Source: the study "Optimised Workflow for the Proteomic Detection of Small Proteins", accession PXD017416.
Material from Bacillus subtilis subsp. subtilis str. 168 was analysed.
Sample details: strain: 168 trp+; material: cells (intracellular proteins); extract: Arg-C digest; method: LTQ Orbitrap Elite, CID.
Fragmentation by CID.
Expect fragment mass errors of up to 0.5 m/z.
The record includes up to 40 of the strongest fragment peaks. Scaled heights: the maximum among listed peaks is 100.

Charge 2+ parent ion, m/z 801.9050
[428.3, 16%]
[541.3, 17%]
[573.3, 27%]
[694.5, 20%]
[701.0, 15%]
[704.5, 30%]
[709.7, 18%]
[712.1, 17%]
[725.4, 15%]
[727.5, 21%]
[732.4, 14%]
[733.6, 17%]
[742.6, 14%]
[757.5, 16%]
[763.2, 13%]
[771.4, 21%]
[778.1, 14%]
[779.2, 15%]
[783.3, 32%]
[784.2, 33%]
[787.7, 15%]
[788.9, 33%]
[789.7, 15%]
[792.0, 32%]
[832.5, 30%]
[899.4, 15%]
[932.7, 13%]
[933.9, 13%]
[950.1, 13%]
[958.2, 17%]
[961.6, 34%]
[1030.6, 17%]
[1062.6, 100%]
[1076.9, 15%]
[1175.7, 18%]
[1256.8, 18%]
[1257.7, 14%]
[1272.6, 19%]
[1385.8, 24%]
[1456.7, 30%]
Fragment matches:
y5: 573.3
y6 +M: 704.5
y7 +Q: 832.5
y8 +E: 961.6
y9 +T: 1062.6
y10 +I: 1175.7
b4: 428.3
b5 +I: 541.3
b7 +TE: 771.4
b8 +Q: 899.4
b9 +M: 1030.6
b11 +NQ: 1272.6
b12 +L: 1385.8
b13 +A: 1456.7
y12-H2O²⁺: 701.0
y13-H2O²⁺: 757.5
Best hit: AINEITEQMNQLAK [near certain, 99%]
Mods: none; Chemical formula: C67H115N19O24S; Calculated monoisotopic mass: 1601.8083 Da; Precursor error: -8.0 ppm; Share of listed intensity explained: 50%; Cleavages seen: 9 of 13; Protein match: Uncharacterized protein YpbS (ypbS, P54160); Protein positions: 50-63; Species: Bacillus subtilis; Observed mass: 1601.795 Da; Residues whose order the peaks leave open: A1-E4, N10-Q11